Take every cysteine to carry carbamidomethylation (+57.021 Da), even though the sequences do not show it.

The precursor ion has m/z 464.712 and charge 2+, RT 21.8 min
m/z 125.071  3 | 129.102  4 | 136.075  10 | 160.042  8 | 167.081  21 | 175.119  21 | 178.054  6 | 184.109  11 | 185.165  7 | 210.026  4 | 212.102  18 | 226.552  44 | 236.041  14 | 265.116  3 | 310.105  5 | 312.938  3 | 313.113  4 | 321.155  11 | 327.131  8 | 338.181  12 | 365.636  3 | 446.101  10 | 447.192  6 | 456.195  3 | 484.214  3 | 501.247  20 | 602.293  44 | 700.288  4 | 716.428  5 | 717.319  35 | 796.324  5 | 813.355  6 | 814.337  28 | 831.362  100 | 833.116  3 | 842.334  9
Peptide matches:
- PNDTYYR: high
Calculated monoisotopic mass: 927.4086 Da; Share of listed intensity explained: 68%; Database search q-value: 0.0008; Measured neutral mass: 927.409 Da; Residues whose order the peaks leave open: none
Matched peaks:
y1 175.119
y2 338.181
y3 501.247
y4 602.293
y5 717.319
y6 831.362
b2 212.102
b3 327.131
y2-NH3 321.155
y3-NH3 484.214
y5-NH3 700.288
y6-H2O 813.355
y6-NH3 814.337
b3-NH3 310.105
a2 184.109
p-NH3(2+) 456.195
internal TY 265.116
immonium Y 136.075

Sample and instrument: Experimental condition: organism: Fervidobacterium sp; strain: DSM 21710; genome: CP126500. Proteins were cut into peptides with trypsin. Instrument | Orbitrap Exploris 480.